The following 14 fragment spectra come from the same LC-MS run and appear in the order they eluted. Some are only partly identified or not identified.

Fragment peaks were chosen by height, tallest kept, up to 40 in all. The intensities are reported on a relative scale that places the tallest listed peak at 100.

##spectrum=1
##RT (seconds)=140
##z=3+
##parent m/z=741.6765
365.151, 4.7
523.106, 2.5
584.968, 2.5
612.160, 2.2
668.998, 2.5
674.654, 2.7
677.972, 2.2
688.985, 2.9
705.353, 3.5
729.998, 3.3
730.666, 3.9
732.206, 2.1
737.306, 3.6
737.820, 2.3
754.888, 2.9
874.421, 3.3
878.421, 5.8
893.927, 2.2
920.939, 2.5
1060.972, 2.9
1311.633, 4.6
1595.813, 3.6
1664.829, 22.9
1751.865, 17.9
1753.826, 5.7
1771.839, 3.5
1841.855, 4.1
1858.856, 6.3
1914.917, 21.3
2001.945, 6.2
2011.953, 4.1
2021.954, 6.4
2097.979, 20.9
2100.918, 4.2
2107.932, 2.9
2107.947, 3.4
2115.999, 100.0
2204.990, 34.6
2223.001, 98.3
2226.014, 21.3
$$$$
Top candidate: no peptide assigned
Observed mass: 2222.008 Da

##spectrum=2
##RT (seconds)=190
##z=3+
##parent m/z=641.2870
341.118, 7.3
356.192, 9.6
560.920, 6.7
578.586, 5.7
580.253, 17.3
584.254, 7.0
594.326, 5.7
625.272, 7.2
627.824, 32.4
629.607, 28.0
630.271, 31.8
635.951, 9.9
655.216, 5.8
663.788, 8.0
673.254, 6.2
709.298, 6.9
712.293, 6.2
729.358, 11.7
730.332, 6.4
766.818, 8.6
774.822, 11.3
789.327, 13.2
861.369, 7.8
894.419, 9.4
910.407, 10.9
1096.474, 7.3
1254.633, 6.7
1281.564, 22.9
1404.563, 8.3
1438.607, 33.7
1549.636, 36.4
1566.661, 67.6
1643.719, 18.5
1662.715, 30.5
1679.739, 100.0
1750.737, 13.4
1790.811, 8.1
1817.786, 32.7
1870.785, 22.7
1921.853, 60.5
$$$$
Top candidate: NQLQNNNSN(deam)GKEWSC(cam)K (0.85) / anything else (0.15)
Backbone bonds with an ion: 7 of 15
Observed mass: 1920.839 Da
Residues the ladder does not order: N1-Q2, S8-N9, G10-K11, W13-K16
Peak identities: {"b(3)": 356.192, "y(4)": 580.253, "y(5)": 709.298, "y(13)-H2O^2": 774.822, "y(7)": 894.419, "y(9)": 1096.474, "y(12)": 1438.607, "y(13)-NH3": 1549.636, "y(13)": 1566.661, "y(14)-NH3": 1662.715, "y(14)": 1679.739, "y(15)-NH3": 1790.811, "precursor": 1921.853}

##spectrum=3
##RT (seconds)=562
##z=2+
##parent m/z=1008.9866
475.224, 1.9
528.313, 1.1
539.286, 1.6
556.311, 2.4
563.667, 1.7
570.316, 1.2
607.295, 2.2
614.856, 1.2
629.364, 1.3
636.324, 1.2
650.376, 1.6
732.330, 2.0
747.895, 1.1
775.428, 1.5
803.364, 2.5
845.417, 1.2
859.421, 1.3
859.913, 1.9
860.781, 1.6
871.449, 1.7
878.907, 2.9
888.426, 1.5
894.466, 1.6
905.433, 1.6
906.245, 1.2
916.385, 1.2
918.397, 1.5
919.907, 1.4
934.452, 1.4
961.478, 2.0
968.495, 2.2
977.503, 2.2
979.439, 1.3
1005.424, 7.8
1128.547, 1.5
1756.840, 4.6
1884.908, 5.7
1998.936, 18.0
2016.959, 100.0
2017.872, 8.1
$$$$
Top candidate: QISNLQQSISDAEQRGEN (0.90)
Backbone bonds with an ion: 8 of 17
Observed mass: 2015.959 Da
Residues the ladder does not order: Q1-I2, S3-L5, Q6-I9, E13-Q14, R15-E17
Peak identities: {"y(4)": 475.224, "a(5)": 528.313, "b(5)-NH3": 539.286, "b(5)": 556.311, "y(6)": 732.330, "y(7)": 803.364, "y(16)^2": 888.426, "y(8)": 918.397, "b(17)-NH3^2": 934.452, "y(9)": 1005.424, "b(17)": 1884.908, "precursor": 2016.959}

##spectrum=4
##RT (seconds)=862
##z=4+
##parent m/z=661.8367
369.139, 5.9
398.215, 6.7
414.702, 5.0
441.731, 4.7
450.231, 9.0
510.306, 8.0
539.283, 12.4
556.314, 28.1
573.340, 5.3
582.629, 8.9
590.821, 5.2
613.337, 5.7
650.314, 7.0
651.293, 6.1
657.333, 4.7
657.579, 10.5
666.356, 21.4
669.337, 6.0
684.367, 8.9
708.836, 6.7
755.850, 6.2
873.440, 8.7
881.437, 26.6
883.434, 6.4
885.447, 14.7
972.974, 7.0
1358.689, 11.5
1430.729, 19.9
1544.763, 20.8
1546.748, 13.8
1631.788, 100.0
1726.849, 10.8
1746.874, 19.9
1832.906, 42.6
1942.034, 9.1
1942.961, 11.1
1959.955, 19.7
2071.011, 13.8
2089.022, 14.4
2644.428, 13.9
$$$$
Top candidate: QISNLQQSISDAEQRGENALKDAK picked at isotope +1 (0.35) / QISNLQQSISDAEQRGEN(deam)ALKDAK (0.10) / QISNLQQSISDAEQ(deam)RGENALKDAK (0.05) / anything else (0.50)
Observed mass: 2643.318 Da (M+1 peak)
Peak identities, taking the likeliest candidate: {"b(5)-NH3": 539.283, "b(5)": 556.314, "precursor-NH3^4": 657.333, "precursor-NH3^4 iso1": 657.579, "b(6)-H2O": 666.356, "b(6)": 684.367, "b(8)-H2O": 881.437, "y(12)": 1358.689, "y(14)": 1544.763, "y(15)": 1631.788, "y(16)-H2O": 1726.849, "y(18)-NH3": 1942.961, "y(18)": 1959.955, "y(19)-NH3": 2071.011}

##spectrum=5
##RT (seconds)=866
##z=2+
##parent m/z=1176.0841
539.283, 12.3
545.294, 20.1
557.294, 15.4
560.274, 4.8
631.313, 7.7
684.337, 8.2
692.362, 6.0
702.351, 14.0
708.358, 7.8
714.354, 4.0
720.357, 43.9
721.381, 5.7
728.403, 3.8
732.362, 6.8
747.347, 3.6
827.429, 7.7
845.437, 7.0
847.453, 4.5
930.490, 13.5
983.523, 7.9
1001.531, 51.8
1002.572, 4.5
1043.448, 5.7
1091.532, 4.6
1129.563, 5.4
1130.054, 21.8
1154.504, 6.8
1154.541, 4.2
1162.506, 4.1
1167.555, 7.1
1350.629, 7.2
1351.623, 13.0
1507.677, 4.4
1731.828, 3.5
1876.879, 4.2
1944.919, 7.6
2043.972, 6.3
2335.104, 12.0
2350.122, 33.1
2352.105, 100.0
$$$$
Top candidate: TTAPSVYPLAPVC(cam)GDTTGSSVTLG (0.90)
Backbone bonds with an ion: 7 of 23
Observed mass: 2350.154 Da
Residues the ladder does not order: T1-V6, P8-L9, P11-V12, C13-T16, G18-G24
Peak identities: {"b(6)-H2O": 539.283, "y(6)-H2O": 545.294, "b(6)": 557.294, "a(7)": 692.362, "b(7)-H2O": 702.351, "b(7)": 720.357, "y(8)": 721.381, "b(9)": 930.490, "b(10)-H2O": 983.523, "b(10)": 1001.531, "y(12)": 1154.504, "precursor-NH3^2": 1167.555, "y(14)": 1350.629, "b(17)": 1731.828, "b(20)-H2O": 1944.919, "b(21)-H2O": 2043.972}

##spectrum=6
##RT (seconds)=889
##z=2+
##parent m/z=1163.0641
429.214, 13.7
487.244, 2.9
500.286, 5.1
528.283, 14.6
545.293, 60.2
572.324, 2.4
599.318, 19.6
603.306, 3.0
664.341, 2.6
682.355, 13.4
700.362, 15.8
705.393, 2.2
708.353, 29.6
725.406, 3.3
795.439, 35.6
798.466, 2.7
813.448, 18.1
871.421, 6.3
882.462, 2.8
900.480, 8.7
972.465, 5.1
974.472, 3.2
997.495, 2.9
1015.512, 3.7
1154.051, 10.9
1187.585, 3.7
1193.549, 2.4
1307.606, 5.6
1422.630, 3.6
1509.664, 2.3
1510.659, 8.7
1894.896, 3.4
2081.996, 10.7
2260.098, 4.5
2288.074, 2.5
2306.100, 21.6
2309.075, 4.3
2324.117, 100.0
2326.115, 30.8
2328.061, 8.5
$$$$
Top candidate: not identified
Observed mass: 2324.114 Da

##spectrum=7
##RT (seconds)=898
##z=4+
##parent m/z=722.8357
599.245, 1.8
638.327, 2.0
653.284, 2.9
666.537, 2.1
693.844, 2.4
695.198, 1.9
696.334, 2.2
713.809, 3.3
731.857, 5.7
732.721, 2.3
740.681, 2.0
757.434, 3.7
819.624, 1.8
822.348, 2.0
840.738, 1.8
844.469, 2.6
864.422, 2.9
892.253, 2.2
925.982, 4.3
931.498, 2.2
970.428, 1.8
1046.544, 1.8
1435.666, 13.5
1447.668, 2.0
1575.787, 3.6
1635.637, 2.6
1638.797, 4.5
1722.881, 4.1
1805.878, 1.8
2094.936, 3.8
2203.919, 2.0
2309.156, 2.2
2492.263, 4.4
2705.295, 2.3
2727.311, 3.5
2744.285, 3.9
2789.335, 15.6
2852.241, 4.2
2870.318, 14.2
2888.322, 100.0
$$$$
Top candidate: C(cam)HS(ph)LDESKKFLSSLEDSSAHAAFLK picked at isotope +1 (0.55) / C(cam)HSLDES(ph)KKFLSSLEDSSAHAAFLK picked at isotope +1 (0.30)
Observed mass: 2887.314 Da (M+1 peak)
Peak identities, taking the likeliest candidate: {"y(14)^2": 731.857, "y(7)": 757.434, "y(8)": 844.469, "y(17)^2": 925.982, "y(9)": 931.498, "b(16)-NH3^2": 970.428, "y(10)": 1046.544, "y(15)": 1575.787, "y(16)": 1722.881, "y(23)-H3PO4": 2492.263, "y(24)": 2727.311}

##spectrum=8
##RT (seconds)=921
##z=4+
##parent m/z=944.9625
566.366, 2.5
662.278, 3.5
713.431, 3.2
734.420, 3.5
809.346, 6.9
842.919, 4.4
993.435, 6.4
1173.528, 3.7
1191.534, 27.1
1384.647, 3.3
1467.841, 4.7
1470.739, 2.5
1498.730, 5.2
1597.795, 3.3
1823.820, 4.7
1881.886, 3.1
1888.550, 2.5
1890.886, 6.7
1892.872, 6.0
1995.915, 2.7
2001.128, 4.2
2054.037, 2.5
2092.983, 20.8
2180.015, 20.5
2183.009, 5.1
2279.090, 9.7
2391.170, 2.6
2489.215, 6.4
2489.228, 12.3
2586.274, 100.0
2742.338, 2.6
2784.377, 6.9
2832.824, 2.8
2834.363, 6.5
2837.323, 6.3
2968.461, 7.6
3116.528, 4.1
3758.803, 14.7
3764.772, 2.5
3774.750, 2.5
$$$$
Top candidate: SKN(deam)AEMFPSPTPPLVSPTAVIEEENDDSVREFSR (0.80) / anything else (0.20)
Observed mass: 3775.821 Da
Peak identities: {"b(6)": 662.278, "b(7)": 809.346, "b(16)^2": 842.919, "b(9)": 993.435, "b(11)-H2O": 1173.528, "b(11)": 1191.534, "a(14)": 1470.739, "b(14)": 1498.730, "b(15)": 1597.795, "y(17)": 1995.915, "y(18)": 2092.983, "y(19)": 2180.015, "y(20)": 2279.090, "y(22)": 2489.215, "y(23)": 2586.274, "y(25)": 2784.377, "y(27)": 2968.461}

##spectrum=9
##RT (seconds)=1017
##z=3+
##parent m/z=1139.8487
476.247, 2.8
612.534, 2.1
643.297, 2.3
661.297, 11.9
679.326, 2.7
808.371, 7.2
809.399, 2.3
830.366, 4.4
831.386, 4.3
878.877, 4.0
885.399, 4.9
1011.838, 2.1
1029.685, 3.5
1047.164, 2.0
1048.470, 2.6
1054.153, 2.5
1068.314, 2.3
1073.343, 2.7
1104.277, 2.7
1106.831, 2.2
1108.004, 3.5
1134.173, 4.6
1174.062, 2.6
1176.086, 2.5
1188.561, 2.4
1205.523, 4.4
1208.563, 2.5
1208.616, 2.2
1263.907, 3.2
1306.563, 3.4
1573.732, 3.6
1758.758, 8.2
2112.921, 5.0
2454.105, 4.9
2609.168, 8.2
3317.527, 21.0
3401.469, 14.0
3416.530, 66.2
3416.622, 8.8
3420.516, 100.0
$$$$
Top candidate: SKNAEMFPS(ph)PT(ph)PPLVSPTAVIEEENDDSVR picked at isotope +1 (0.55) / SKNAEMFPSPT(ph)PPLVS(ph)PTAVIEEENDDSVR picked at isotope +1 (0.20) / SKNAEMFPS(ph)PTPPLVS(ph)PTAVIEEENDDSVR picked at isotope +1 (0.10)
Observed mass: 3416.524 Da (M+1 peak)
Peak identities, taking the likeliest candidate: {"y(4)": 476.247, "b(6)-H2O": 643.297, "b(6)": 661.297, "y(12)-H2O^2": 679.326, "b(7)": 808.371, "b(15)^2": 878.877, "precursor-H3PO4^3": 1106.831, "y(10)": 1205.523, "y(14)": 1573.732, "b(19)": 2112.921, "b(22)": 2454.105, "y(23)": 2609.168}

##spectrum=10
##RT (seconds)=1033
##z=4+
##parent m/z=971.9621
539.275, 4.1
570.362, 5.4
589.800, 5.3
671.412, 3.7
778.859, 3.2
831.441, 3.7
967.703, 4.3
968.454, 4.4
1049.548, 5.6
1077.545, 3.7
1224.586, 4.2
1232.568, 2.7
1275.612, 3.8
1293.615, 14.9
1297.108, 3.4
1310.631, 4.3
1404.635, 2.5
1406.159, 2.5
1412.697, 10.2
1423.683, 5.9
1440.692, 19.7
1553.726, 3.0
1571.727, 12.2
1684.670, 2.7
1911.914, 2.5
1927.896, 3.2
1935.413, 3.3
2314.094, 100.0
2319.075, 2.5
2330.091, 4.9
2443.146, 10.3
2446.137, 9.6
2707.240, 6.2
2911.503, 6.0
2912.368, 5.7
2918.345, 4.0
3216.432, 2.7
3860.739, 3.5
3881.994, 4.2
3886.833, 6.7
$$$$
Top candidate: KQVTLTC(cam)M(ox)VTDFMPEDIYVEWTNN(deam)GKTELNYK (0.50) / KQVTLTC(cam)M(ox)VTDFMPEDIYVEWTN(deam)NGKTELNYK (0.10) / KQVTLTC(cam)M(ox)VTDFMPEDIYVEWTNNGKTELN(deam)YK (0.10) / anything else (0.30)
Observed mass: 3883.819 Da
Peak identities, taking the likeliest candidate: {"b(9)^2": 539.275, "b(5)": 570.362, "b(10)^2": 589.800, "b(6)": 671.412, "b(7)": 831.441, "precursor-NH3^4": 967.703, "a(9)": 1049.548, "b(9)": 1077.545, "b(11)-H2O": 1275.612, "b(11)": 1293.615, "y(23)^2": 1404.635, "a(12)": 1412.697, "b(12)": 1440.692, "b(13)-H2O": 1553.726, "b(13)": 1571.727, "y(19)": 2314.094, "y(22)": 2707.240}

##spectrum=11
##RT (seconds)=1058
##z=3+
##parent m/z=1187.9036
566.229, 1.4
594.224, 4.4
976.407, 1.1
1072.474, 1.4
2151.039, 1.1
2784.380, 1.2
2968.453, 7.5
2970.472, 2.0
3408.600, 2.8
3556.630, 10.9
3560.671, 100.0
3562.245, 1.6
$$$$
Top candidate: N(deam)AEMFPSPTPPLVSPTAVIEEENDDSVREFSR (0.45) / NAEMFPSPTPPLVSPTAVIEEENDDSVREFSR picked at isotope +1 (0.05) / anything else (0.50)
Observed mass: 3560.689 Da
Peak identities, taking the likeliest candidate: {"a(5)": 566.229, "b(5)": 594.224, "b(9)": 976.407, "y(25)": 2784.380, "y(27)": 2968.453}

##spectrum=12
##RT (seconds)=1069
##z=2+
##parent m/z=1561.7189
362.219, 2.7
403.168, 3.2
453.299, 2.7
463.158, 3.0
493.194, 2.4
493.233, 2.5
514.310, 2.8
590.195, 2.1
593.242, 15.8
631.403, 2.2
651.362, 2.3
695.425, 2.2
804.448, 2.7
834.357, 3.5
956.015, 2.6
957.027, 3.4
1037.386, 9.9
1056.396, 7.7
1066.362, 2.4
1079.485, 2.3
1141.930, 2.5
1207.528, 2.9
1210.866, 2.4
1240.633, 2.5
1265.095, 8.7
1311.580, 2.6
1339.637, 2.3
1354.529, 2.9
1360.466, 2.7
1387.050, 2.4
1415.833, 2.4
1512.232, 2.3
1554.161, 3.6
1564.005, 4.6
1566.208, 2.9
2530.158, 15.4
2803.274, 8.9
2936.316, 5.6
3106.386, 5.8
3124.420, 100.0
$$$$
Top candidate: NAEMFPSPT(ph)PPLVSPTAVIEEENDDSVR picked at isotope +1 (0.10) / NAEMFPS(ph)PTPPLVSPTAVIEEENDDSVR picked at isotope +1 (0.10) / NAEMFPSPTPPLVS(ph)PTAVIEEENDDSVR picked at isotope +1 (0.10) / NAEMFPSPTPPLVSPT(ph)AVIEEENDDSVR picked at isotope +1 (0.05) / anything else (0.65)
Observed mass: 3121.423 Da (M+1 peak)
Peak identities, taking the likeliest candidate: {"b(5)": 593.242, "y(7)": 834.357, "b(9)-H2O": 1037.386, "y(23)^2": 1265.095, "precursor-H3PO4^2": 1512.232, "y(26)": 2936.316}

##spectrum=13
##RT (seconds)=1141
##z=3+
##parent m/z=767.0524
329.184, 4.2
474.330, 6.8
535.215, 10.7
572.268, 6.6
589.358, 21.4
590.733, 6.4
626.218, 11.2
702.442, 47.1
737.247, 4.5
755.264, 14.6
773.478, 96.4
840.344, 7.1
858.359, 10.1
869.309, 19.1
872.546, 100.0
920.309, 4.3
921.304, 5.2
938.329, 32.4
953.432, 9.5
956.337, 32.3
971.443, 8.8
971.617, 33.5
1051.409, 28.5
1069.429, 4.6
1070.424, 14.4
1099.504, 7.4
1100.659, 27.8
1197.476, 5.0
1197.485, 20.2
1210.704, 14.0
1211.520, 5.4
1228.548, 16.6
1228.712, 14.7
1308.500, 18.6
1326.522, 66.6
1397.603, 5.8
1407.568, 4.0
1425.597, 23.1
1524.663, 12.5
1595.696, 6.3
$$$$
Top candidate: T(ph)QSTQENSLQEVVAIDTLLK picked at isotope +2 (0.45) / TQST(ph)QENSLQEVVAIDTLLK picked at isotope +2 (0.30) / TQS(ph)TQENSLQEVVAIDTLLK picked at isotope +2 (0.20)
Observed mass: 2298.135 Da (M+2 peak)
Peak identities, taking the likeliest candidate: {"int SLQ": 329.184, "y(4)": 474.330, "y(5)": 589.358, "b(5)": 626.218, "y(6)": 702.442, "b(6)-H2O": 737.247, "b(6)": 755.264, "y(7)": 773.478, "b(8)-H3PO4": 858.359, "b(7)": 869.309, "y(8)": 872.546, "b(8)-H2O": 938.329, "b(8)": 956.337, "b(9)-H3PO4": 971.443, "y(9)": 971.617, "b(9)-H2O": 1051.409, "b(9)": 1069.429, "b(9) iso1": 1070.424, "b(10)-H3PO4": 1099.504, "y(10)": 1100.659, "b(10)": 1197.476, "y(11)-H2O": 1210.704, "b(11)-H3PO4": 1228.548, "y(11)": 1228.712, "b(11)-H2O": 1308.500, "b(11)": 1326.522, "a(12)": 1397.603, "b(12)-H2O": 1407.568, "b(12)": 1425.597, "b(13)": 1524.663, "b(14)": 1595.696}

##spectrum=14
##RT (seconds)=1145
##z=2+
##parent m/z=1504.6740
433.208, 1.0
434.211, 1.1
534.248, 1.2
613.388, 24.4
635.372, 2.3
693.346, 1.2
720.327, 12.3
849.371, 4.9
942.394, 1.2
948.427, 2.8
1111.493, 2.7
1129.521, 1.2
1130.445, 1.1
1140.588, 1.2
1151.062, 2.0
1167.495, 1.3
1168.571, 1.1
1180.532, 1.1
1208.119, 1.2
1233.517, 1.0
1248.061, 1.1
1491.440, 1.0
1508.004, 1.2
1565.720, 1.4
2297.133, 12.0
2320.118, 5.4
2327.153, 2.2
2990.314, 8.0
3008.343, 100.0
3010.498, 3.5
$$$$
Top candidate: QVTLTC(cam)M(ox)VTDFMPEDIYVEWTNN(deam)GK (0.65) / QVTLTC(cam)M(ox)VTDFMPEDIYVEWTN(deam)NGK (0.15) / QVTLTC(cam)MVTDFM(ox)PEDIYVEWTN(deam)NGK (0.10)
Observed mass: 3007.333 Da
Peak identities, taking the likeliest candidate: {"y(4)": 433.208, "y(5)": 534.248, "y(6)": 720.327, "y(7)": 849.371, "y(8)": 948.427, "y(9)": 1111.493, "y(20)^2": 1233.517, "y(13)": 1565.720}

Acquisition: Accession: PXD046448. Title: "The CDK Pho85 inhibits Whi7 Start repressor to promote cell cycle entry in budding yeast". Origin (species): Saccharomyces cerevisiae. Phosphoproteomics of budding yeast comparing wild-type and pho85 deletion cells expressing GAL1-driven WHI7-HA induced with beta-estradiol. Whi7 was immunoprecipitated and phosphopeptides were enriched to find Pho85-dependent phosphorylation. Anti-HA immunoprecipitation of Whi7-HA, SP3 cleanup, trypsin digestion, TiO2 phosphopeptide enrichment, Evosep One LC, timsTOF Flex ddaPASEF positive mode. The sample: genotype: wild type. Digestion enzyme: trypsin.